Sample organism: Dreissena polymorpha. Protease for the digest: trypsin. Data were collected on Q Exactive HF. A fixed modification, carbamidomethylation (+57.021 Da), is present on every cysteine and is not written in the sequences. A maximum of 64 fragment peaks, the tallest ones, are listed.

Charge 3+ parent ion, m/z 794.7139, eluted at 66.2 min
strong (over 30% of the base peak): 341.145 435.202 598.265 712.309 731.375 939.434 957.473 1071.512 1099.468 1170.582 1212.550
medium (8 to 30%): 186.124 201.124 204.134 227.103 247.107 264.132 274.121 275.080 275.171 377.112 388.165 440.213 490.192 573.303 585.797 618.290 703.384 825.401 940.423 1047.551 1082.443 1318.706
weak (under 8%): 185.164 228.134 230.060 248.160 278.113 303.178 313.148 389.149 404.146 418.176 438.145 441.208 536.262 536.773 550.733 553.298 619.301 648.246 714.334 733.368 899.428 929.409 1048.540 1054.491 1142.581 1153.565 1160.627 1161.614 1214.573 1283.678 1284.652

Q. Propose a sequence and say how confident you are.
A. KITCDLPENVICNINYCAGK
Est. probability: 0.99

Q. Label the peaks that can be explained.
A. y2-H2O (186.12); y2 (204.13); int(PE) (227.10); int(NI) (228.13); int(IC) (274.12); int(CN) (275.08); y3 (275.17); int(NY) (278.11); int(PEN) (341.15); int(TCD) (377.11); int(ICN) (388.17); int(CDL) (389.15); y4-NH3 (418.18); y4 (435.20); int(NYC) (438.15); int(PENV) (440.21); b9(2+) (536.26); int(PENVI) (553.30); b10(2+) (585.80); y5 (598.27); b5 (618.29); a6 (703.38); y6 (712.31); b6 (731.38); y7 (825.40); y8 (939.43); b8 (957.47); b17(2+) (1054.49); b9 (1071.51); y9-NH3 (1082.44); y9 (1099.47); a10 (1142.58); b10-NH3 (1153.57); b10 (1170.58); y10 (1212.55); b11 (1283.68)

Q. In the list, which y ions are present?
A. y2, y3, y4, y5, y6, y7, y8, y9 and y10.

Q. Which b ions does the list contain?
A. b5, b6, b8, b9, b10, b11 and b17.

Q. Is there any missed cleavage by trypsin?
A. The number of missed sites is 1: after K1.

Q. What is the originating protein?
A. Chitin-binding type-2 domain-containing protein (DPMN_086255, A0A9D4BL03), residues 97 to 116.